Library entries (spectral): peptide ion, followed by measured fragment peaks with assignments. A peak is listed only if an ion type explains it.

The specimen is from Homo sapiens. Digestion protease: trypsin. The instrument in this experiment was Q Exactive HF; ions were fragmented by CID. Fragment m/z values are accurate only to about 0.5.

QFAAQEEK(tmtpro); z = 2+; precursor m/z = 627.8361
BEGIN PEAKS
1. 618.99:100 precursor-H2O++
2. 709.38:50 y3
3. 580.35:46 y2
4. 451.34:40 y1
5. 837.47:21 y4
6. 658.29:19 b6-NH3
7. 401.21:16 b4-NH3
8. 330.15:15 b3-NH3
9. 529.27:14 b5-NH3
10. 908.47:13 y5
11. 979.49:11 y6
12. 418.22:8 b4
13. 347.18:7 b3
14. 710.38:7 y3 M+1
15. 675.29:7 b6
16. 804.34:6 b7
17. 546.27:6 b5
18. 490.36:5 y6++
19. 787.30:5 b7-NH3
20. 581.33:5 y2 M+1
21. 820.44:4 y4-NH3
22. 454.71:4 y5++
23. 562.38:4 y2-H2O
24. 400.23:4 b4-H2O
25. 691.38:4 y3-H2O
26. 276.23:4 b2
27. 452.23:4 y1 M+1
28. 329.17:3 b3-H2O
END PEAKS
Estimated confidence: 0.99

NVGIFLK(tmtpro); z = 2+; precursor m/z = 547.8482
BEGIN PEAKS
1. 451.32:100 y1
2. 539.05:70 precursor-H2O++
3. 711.44:57 y3
4. 564.40:39 y2
5. 644.38:27 b6
6. 452.47:20 y1 M+1
7. 627.42:19 b6-NH3
8. 384.12:17 b4
9. 356.25:12 a4
10. 214.23:12 b2
11. 881.49:11 y5
12. 271.22:9 b3
END PEAKS
Estimated confidence: 0.98

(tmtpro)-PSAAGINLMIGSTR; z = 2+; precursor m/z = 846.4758
BEGIN PEAKS
1. 837.60:100 precursor-H2O++
2. 1061.55:31 y10
3. 1132.66:31 y11
4. 631.42:20 b4
5. 560.35:18 b3
6. 1028.60:18 b8
7. 801.49:15 b6
8. 891.47:15 y8
9. 1203.62:14 y12
10. 688.47:13 b5
11. 1159.65:13 b9
12. 1272.69:12 b10
13. 915.54:11 b7
14. 1290.73:10 y13
END PEAKS
Estimated confidence: 0.99